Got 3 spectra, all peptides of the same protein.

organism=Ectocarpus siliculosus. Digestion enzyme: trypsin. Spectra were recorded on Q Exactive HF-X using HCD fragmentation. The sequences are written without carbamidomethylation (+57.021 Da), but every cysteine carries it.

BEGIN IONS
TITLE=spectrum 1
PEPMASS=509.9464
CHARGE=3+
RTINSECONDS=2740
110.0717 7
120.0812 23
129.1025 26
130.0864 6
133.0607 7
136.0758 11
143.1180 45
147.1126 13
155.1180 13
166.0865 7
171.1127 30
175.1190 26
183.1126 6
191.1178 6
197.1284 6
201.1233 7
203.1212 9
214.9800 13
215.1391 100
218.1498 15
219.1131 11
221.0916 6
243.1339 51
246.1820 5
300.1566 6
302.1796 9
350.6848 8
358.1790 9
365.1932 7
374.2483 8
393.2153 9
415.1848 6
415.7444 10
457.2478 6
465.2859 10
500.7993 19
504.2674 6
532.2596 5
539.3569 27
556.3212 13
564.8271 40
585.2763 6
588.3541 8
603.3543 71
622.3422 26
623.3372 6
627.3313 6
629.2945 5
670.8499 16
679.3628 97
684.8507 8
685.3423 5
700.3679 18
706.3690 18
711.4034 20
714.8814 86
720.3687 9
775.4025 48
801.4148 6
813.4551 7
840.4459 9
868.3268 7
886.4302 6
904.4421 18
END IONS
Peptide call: VANDQAVLESIGRR (very strong)
Peak identities:
- 143.1180: a2
- 171.1127: b2
- 175.1190: y1
- 183.1126: int SI-H2O
- 201.1233: int SI
- 415.7444: y7^2
- 500.7993: y9^2
- 504.2674: precursor-NH3^3
- 564.8271: y10^2
- 588.3541: y5
- 622.3422: y11^2
- 670.8499: y12-NH3^2
- 679.3628: y12^2
- 700.3679: y6-NH3
- 706.3690: y13-NH3^2
- 714.8814: y13^2
- 813.4551: y7-NH3
Likely interfering peptide: LEGDPLM[Oxidation]VK/2 at m/z 509.27, with y1 147.1126, b2 243.1339, y2 246.1820, b3 300.1566, y3 393.2153, b4 415.1848, y5 603.3543, y7 775.4025, y8 904.4421

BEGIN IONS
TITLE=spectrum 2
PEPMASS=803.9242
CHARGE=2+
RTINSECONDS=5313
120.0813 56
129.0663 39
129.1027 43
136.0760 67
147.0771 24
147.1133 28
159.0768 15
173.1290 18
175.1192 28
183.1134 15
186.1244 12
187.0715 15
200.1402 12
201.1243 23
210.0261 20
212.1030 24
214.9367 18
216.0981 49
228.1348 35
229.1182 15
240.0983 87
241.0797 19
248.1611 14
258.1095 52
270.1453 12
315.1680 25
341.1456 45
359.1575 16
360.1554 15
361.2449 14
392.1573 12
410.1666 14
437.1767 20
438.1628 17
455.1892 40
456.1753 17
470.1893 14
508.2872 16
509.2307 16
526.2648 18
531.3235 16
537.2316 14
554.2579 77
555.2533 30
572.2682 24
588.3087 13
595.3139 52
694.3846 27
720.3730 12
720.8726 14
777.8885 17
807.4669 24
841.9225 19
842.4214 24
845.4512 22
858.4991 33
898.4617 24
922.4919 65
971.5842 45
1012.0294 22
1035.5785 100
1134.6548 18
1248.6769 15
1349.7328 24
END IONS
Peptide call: EQTNVIDLVSM[Oxidation]LTK (very strong)
Peak identities:
- 129.1027: y1-H2O
- 147.1133: y1
- 201.1243: int ID-CO
- 216.0981: int TN
- 229.1182: int ID
- 240.0983: b2-H2O
- 241.0797: b2-NH3
- 248.1611: y2
- 258.1095: b2
- 315.1680: int TNV
- 341.1456: b3-H2O
- 359.1575: b3
- 361.2449: y3
- 455.1892: b4-H2O
- 456.1753: b4-NH3
- 508.2872: y4
- 554.2579: b5-H2O
- 572.2682: b5
- 595.3139: y5
- 694.3846: y6
- 807.4669: y7
- 858.4991: y8-CH4SO
- 922.4919: y8
- 971.5842: y9-CH4SO
- 1035.5785: y9
- 1134.6548: y10
- 1248.6769: y11
- 1349.7328: y12

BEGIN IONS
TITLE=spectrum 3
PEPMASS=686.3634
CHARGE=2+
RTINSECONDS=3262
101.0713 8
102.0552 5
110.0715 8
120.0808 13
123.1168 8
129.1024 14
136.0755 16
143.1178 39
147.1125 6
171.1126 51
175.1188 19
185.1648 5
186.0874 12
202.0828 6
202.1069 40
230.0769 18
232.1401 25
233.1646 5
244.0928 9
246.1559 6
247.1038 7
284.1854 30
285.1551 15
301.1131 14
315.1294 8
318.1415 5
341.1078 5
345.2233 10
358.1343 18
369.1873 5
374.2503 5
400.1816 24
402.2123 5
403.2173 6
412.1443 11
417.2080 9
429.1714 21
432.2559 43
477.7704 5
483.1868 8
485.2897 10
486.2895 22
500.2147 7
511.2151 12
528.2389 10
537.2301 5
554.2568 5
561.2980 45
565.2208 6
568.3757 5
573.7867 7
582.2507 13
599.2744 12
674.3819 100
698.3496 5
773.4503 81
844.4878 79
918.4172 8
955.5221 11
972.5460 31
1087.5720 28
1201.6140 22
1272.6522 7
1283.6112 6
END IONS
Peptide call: VANDQAVLESIGR (very strong)
Peak identities:
- 101.0713: imm(Q)
- 102.0552: imm(E)
- 143.1178: a2
- 171.1126: b2
- 175.1188: y1
- 186.0874: int AN
- 202.0828: int ND-CO
- 230.0769: int ND
- 232.1401: y2
- 244.0928: int DQ
- 285.1551: b3
- 301.1131: int AND
- 315.1294: int DQA
- 345.2233: y3
- 358.1343: int NDQ
- 400.1816: b4
- 429.1714: int ANDQ
- 432.2559: y4
- 477.7704: y9-H2O^2
- 511.2151: b5-NH3
- 528.2389: b5
- 561.2980: y5
- 582.2507: b6-NH3
- 599.2744: b6
- 674.3819: y6
- 698.3496: b7
- 773.4503: y7
- 844.4878: y8
- 955.5221: y9-NH3
- 972.5460: y9
- 1087.5720: y10
- 1201.6140: y11
- 1272.6522: y12

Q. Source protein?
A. Thylakoid lumen 15.0 kDa protein (oec?, D8LD75).

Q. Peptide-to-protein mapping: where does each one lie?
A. EQTNVIDLVSMLTK (111-124), VANDQAVLESIGR (256-268), VANDQAVLESIGRR (256-269).

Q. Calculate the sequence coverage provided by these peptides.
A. 28/269 residues (10%).